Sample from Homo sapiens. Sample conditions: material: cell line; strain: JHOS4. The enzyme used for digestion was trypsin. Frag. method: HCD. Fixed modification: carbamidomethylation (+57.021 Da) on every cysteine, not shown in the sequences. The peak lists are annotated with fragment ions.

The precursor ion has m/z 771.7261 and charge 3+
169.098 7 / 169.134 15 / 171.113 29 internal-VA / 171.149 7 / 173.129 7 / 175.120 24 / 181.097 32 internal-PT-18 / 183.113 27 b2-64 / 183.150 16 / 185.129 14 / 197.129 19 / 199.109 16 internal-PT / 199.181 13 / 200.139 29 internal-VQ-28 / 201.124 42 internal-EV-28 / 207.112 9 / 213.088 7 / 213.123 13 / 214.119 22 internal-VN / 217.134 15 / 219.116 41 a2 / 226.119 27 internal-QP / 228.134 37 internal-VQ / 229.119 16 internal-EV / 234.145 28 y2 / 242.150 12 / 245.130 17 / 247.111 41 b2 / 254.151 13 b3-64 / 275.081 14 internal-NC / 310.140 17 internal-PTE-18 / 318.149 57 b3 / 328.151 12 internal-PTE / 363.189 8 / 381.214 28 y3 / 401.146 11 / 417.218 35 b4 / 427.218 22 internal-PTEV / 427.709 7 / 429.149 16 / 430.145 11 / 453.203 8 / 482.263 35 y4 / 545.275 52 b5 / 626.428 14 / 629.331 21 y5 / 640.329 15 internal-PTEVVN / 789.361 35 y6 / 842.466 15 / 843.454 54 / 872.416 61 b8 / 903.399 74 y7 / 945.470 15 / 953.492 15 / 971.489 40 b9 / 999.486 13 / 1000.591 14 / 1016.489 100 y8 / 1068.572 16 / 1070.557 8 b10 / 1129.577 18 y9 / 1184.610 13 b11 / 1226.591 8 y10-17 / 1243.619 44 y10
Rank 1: M(ox)VAVQPTEVVNILNCFTFSK (near certain, 99%)
Precursor mass error: +0.9 ppm; Intensity explained: 73%; Cleavages seen: 15 of 19; Source protein: Proline and serine-rich protein 1 (PROSER1, Q86XN7); Position in protein: 62-81; Precursor neutral mass: 2312.156 Da; Order not fixed by the main ion series: M1-V2, P6-E8, S19-K20